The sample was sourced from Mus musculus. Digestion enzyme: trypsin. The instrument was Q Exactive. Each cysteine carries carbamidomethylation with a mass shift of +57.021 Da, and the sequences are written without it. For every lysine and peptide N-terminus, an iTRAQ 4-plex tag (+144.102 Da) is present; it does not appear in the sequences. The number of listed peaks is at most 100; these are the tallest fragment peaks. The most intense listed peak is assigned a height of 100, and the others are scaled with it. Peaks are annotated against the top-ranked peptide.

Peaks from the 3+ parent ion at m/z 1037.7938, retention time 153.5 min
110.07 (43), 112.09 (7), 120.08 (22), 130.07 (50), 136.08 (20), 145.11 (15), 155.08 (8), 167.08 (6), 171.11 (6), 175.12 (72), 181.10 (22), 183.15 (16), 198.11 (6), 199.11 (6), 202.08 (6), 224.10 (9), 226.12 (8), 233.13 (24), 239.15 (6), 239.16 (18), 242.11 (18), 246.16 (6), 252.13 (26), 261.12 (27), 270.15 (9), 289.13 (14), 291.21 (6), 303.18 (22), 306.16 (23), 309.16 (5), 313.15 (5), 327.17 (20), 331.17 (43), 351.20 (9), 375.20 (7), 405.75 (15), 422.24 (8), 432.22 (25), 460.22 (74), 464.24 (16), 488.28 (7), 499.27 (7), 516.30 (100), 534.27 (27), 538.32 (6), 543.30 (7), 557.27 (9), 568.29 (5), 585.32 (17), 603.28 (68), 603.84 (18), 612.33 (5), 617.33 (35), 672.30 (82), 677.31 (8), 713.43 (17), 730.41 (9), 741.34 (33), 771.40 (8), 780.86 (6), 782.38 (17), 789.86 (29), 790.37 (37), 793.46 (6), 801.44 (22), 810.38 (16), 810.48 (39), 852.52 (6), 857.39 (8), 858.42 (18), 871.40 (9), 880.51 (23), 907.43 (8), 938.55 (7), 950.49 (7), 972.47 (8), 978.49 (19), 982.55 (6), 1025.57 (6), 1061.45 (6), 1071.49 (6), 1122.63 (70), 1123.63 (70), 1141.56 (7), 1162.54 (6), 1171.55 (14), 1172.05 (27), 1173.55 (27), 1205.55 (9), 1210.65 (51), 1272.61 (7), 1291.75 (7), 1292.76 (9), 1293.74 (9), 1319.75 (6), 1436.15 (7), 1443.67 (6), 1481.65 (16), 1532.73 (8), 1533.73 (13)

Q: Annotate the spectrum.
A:
imm(R-NH3) 112.09
imm(F) 120.08
imm(Y) 136.08
tag ion 145.11
y1 175.12
internal SN 202.08
internal PY-CO 233.13
internal PY 261.12
y2-NH3 289.13
a2 303.18
y2 306.16
b2 331.17
a3 432.22
b3 460.22
b7^2 464.24
y4-NH3 499.27
y4 516.30
internal DVRY 534.27
b4 557.27
y5-H3PO4 585.32
b9^2 603.28
b5 672.30
b11^2 741.34
y6-H3PO4 771.40
b12-H2O^2 780.86
b12^2 789.86
b12^2 M+1 790.37
b13^2 871.40
y8-H3PO4 972.47
y19-H3PO4^2 1171.55
y19-H3PO4^2 M+1 1172.05
y10-H3PO4 1173.55
b9 1205.55
y11-H3PO4 1272.61
b11 1481.65
y13-H3PO4 1532.73
y13-H3PO4 M+1 1533.73

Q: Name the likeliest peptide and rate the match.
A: GEEPDVRYDFEPYVSNNSWS[Phospho]PIMR
Certainty: 0.99

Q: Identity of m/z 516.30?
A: What appears at m/z 516.30 is y4, namely the last 4 residues (PIMR), charge 1+.